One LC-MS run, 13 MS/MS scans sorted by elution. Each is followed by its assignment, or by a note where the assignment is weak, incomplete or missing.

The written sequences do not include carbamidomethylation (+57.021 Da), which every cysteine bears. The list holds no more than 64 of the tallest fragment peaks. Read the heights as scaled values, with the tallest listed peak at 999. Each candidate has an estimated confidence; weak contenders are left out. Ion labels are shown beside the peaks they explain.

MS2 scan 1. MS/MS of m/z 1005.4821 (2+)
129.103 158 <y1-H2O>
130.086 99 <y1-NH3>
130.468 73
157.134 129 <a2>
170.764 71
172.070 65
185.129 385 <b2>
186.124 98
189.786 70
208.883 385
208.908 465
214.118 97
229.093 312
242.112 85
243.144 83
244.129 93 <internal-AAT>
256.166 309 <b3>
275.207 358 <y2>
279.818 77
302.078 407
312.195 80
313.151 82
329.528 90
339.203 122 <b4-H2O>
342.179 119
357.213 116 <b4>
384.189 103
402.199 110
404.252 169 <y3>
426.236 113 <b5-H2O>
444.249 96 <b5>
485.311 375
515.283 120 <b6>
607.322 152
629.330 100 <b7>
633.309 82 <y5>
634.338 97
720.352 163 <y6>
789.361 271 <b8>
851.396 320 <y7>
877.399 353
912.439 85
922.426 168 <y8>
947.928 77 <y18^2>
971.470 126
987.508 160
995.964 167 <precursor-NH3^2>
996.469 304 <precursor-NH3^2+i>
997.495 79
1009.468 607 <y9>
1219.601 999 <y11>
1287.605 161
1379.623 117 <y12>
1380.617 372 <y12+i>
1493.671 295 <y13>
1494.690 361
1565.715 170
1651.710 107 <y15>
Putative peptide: IAATSANCPISAMSNDEKK via the M+2 peak
Chance of being right: 99%
Competing matches: none close
Calculated monoisotopic mass: 2006.9401 Da; Share of listed intensity explained: 56%; Source protein: GMP synthase [glutamine-hydrolyzing] (guaA, A0A3S6QRI0)

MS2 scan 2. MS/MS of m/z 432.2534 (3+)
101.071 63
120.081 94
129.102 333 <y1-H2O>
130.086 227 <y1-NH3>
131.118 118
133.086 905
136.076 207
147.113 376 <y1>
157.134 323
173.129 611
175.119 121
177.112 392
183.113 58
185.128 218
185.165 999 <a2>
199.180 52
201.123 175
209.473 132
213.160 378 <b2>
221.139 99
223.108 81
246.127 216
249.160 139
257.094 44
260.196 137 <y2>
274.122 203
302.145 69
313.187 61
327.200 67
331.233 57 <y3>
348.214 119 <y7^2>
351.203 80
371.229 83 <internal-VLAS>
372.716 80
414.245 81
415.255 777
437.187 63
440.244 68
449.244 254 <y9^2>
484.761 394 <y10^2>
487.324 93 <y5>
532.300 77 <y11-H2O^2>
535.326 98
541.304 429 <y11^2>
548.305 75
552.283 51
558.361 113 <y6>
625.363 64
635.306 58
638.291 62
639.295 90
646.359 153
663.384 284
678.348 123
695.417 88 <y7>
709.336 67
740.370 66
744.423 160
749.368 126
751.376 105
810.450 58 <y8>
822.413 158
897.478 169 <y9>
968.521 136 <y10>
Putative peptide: IVLASDHAGVALK via the M+1 peak
Chance of being right: 90%
Competing matches: none close
Calculated monoisotopic mass: 1292.7452 Da; Share of listed intensity explained: 38%; Source protein: Ribose-5-phosphate isomerase (BSQ49_05320, A0A3S6QTN1)

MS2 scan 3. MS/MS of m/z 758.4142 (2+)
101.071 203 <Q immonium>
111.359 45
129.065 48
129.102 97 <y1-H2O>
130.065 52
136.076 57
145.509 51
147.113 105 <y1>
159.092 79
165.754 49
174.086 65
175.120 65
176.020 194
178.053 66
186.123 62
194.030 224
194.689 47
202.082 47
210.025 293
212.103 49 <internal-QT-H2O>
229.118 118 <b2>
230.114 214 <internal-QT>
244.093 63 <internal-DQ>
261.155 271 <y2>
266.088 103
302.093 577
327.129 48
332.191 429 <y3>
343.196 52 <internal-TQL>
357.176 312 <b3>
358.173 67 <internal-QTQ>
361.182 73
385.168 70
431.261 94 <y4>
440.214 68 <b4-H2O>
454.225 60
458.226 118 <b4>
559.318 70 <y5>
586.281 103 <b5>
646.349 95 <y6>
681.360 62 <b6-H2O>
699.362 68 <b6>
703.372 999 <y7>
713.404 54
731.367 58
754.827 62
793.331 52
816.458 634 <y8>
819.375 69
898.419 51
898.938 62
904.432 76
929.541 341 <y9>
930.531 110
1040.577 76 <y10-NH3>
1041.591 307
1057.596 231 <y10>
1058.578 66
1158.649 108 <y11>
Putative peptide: LDQTQLLGSQVANK via the M+1 peak
Chance of being right: 99%
Competing matches: none close
Calculated monoisotopic mass: 1513.8100 Da; Share of listed intensity explained: 60%; Source protein: Solute-binding protein family 5 domain-containing protein (BSQ49_09670, A0A3S6QQU6)

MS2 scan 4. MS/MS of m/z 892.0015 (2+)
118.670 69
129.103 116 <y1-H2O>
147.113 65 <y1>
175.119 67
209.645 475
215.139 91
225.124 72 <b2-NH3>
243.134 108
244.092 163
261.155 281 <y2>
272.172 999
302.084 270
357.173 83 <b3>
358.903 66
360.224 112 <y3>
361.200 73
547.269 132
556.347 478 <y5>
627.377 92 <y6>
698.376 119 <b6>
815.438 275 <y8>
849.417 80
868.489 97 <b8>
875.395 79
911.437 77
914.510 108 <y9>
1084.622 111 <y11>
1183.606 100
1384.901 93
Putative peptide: LQDNKVAVVGMAPVVNK via the M+1 peak
Chance of being right: 99%
Competing matches: none close
Calculated monoisotopic mass: 1780.9869 Da; Share of listed intensity explained: 41%; Source protein: Phosphate-binding protein (BSQ49_08580, A0A3Q8CYY4)

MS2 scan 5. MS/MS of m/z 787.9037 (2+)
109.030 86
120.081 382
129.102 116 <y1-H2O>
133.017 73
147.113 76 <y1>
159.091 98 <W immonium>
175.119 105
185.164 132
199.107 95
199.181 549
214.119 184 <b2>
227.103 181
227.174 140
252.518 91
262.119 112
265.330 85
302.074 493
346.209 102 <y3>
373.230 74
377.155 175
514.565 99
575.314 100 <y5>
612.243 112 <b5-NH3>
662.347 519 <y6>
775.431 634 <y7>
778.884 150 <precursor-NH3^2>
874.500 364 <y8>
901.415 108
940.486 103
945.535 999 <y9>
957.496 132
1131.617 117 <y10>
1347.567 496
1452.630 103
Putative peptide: VNDNWAVLSTQQAK via the M+1 peak
Chance of being right: 99%
Competing matches: none close
Calculated monoisotopic mass: 1572.7896 Da; Share of listed intensity explained: 48%; Source protein: DUF4811 domain-containing protein (BSQ49_11685, A0A3Q8CAI5)

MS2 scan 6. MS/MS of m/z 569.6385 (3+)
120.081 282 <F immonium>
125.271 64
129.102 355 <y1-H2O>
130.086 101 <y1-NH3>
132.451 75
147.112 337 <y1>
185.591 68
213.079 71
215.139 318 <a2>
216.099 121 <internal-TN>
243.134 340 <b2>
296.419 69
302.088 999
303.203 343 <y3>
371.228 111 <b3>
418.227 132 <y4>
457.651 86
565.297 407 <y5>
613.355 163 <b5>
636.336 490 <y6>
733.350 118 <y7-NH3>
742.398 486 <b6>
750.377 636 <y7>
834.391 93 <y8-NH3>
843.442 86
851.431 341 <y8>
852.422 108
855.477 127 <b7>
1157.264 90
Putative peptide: LEKLEEITNAFDGVK via the M+1 peak
Chance of being right: 99%
Competing matches: none close
Calculated monoisotopic mass: 1704.8934 Da; Share of listed intensity explained: 76%; Source protein: Ribonuclease Y (rny, A0A3Q8CYA6)

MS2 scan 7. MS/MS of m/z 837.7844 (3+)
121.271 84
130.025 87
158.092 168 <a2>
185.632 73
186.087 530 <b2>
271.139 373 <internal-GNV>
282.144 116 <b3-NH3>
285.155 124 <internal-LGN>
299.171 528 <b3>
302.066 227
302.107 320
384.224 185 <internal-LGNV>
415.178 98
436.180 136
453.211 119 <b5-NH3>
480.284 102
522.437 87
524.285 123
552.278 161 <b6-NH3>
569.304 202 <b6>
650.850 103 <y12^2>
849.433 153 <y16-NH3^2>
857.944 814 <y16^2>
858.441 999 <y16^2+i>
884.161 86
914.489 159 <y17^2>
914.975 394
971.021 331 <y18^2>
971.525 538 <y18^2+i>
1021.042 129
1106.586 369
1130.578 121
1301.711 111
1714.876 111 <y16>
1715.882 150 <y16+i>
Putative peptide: NALGNVILPTTDGLENGSNKLNVR via the M+2 peak
Chance of being right: 85%
Competing matches: none close
Calculated monoisotopic mass: 2508.3296 Da; Share of listed intensity explained: 70%; Source protein: Lipoprotein (BSQ49_09415, A0A3S6QRN5)

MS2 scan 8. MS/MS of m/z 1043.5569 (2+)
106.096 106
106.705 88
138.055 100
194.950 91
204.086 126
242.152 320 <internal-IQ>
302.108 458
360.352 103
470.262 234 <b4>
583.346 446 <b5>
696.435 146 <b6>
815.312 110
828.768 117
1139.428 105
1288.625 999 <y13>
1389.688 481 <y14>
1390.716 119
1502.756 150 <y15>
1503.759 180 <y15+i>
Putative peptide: EVIQLITPGTAIDSSVNEAK via the M+1 peak
Chance of being right: 60%
Competing matches: none close

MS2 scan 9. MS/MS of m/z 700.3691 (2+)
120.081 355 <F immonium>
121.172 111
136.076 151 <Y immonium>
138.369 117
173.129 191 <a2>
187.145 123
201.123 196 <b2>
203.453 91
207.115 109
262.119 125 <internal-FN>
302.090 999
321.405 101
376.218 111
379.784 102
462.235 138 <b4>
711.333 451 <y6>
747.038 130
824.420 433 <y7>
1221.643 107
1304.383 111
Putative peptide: LSFNILGQDYTK via the M+1 peak
Chance of being right: 90%
Competing matches: none close
Calculated monoisotopic mass: 1397.7191 Da; Share of listed intensity explained: 48%; Source protein: Solute-binding protein family 3/N-terminal domain-containing protein (BSQ49_02325, A0A3S6QMG3)

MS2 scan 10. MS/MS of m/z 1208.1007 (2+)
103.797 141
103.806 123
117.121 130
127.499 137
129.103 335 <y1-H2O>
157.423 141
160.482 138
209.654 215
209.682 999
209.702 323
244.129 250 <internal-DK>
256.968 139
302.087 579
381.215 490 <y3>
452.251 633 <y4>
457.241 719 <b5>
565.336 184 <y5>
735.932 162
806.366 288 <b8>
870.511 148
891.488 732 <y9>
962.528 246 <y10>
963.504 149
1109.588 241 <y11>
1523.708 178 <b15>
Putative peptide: AADKAGYEGLDDVFAGPTAIAFSK via the M+1 peak
Chance of being right: 90%
Competing matches: none close
Calculated monoisotopic mass: 2413.1802 Da; Share of listed intensity explained: 55%; Source protein: Large ribosomal subunit protein uL10 (rplJ, A0A3Q8CLE1)

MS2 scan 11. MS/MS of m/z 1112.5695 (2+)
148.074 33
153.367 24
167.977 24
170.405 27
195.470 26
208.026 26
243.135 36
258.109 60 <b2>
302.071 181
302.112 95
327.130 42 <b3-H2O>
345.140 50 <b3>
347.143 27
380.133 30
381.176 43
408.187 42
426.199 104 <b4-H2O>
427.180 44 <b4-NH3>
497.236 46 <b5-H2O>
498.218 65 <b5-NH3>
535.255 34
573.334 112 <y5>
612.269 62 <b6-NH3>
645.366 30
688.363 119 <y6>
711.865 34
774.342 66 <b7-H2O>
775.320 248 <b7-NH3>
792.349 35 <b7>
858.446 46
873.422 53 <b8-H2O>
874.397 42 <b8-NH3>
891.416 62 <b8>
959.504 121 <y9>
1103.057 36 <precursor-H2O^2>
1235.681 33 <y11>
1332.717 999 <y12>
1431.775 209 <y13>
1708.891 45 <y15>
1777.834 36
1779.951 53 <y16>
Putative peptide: QESVANYVPYLTAVDLQQGK via the M+1 peak
Chance of being right: 99%
Competing matches: none close
Calculated monoisotopic mass: 2222.1219 Da; Share of listed intensity explained: 77%; Source protein: tRNA(Met) cytidine acetate ligase (tmcAL, A0A3Q8CDQ3)

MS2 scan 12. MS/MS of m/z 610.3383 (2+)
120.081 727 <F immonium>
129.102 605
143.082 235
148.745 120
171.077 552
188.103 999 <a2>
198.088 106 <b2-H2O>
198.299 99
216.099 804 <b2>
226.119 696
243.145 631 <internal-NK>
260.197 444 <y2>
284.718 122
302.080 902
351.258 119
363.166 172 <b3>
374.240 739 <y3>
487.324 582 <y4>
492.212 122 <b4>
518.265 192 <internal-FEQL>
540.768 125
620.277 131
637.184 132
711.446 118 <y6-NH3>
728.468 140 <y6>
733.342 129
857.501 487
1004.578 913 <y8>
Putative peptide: NTFEQLINKI
Chance of being right: 99%
Competing matches: none close
Calculated monoisotopic mass: 1218.6608 Da; Share of listed intensity explained: 60%; Source protein: GTP cyclohydrolase (BSQ49_05915, A0A3Q8CXJ0); Specificity: one end was not made by the enzyme

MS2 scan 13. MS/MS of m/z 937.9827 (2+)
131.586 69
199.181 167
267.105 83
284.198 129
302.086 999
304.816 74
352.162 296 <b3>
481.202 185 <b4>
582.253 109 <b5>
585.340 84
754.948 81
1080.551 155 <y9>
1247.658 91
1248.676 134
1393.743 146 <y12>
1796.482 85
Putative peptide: DVHETLVTVYQALEEK via the M+1 peak
Chance of being right: 90%
Competing matches: none close
Calculated monoisotopic mass: 1872.9469 Da; Share of listed intensity explained: 31%; Source protein: UPF0297 protein BSQ49_03700 (BSQ49_03700, A0A3S6QN37)

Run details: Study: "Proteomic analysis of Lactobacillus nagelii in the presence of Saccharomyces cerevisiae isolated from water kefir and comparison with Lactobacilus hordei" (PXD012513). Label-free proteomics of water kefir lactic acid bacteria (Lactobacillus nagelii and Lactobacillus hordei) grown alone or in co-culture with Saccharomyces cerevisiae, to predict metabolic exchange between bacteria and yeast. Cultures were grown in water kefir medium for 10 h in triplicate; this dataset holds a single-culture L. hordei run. Cultures TCA-precipitated, acetone washed, urea lysis with glass-bead disruption, DTT reduction, chloroacetamide alkylation, trypsin digestion, C18 desalting; nanoLC C18 120 min gradient on Q Exactive HF, data-dependent HCD, label-free. Conditions of this sample: organism: Liquorilactobacillus hordei; strain: TMW 1.1822; material: whole culture cells; treatment: none (single culture); time: 10 hour; medium: water kefir medium. Cleaved with trypsin. How were the spectra acquired? On Q Exactive HF, using HCD.